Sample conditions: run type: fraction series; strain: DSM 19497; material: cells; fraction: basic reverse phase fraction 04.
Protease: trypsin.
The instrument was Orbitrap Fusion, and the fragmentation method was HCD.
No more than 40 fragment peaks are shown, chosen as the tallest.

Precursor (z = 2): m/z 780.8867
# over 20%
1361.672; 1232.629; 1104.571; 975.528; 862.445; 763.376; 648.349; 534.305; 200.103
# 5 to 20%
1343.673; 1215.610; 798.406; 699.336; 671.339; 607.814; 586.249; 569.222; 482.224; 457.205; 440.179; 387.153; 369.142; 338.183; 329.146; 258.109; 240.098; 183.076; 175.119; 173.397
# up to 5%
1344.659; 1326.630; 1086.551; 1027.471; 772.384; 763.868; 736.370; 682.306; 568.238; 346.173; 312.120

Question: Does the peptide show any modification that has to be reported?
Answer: No, none to report.

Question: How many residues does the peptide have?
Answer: 13 residues.

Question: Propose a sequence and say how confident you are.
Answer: AQEQEIVDNPVYR
Assignment confidence: 99%

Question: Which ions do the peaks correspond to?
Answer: 175.119 = y(1) +R, 338.183 = y(2) +Y, 534.305 = y(4) +PV, 648.349 = y(5) +N, 763.376 = y(6) +D, 862.445 = y(7) +V, 975.528 = y(8) +I, 1104.571 = y(9) +E, 1232.629 = y(10) +Q, 1361.672 = y(11) +E, 200.103 = b(2) +AQ, 329.146 = b(3) +E, 457.205 = b(4) +Q, 586.249 = b(5) +E, 699.336 = b(6) +I, 798.406 = b(7) +V, 1027.471 = b(9) +DN, 1086.551 = y(9)-H2O, 1215.610 = y(10)-NH3, 607.814 = y(10)-H2O^2+, 1343.673 = y(11)-H2O, 736.370 = y(12)-H2O^2+, 183.076 = b(2)-NH3, 312.120 = b(3)-NH3, 440.179 = b(4)-NH3, 568.238 = b(5)-H2O, 569.222 = b(5)-NH3, 682.306 = b(6)-NH3, 671.339 = a(6), 240.098 = QE-H2O internal, 258.109 = QE internal, 369.142 = EQE-H2O internal, 387.153 = EQE internal

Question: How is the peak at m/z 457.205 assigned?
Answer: For m/z 457.205, the assignment is b(4): the first 4 residues (AQEQ), charge 1+.

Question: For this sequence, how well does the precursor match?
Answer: The calculated m/z comes out at 780.8863, for an error of +0.6 ppm.

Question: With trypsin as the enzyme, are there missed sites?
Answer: There are none.

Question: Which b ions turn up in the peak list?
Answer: b2, b3, b4, b5, b6, b7 and b9.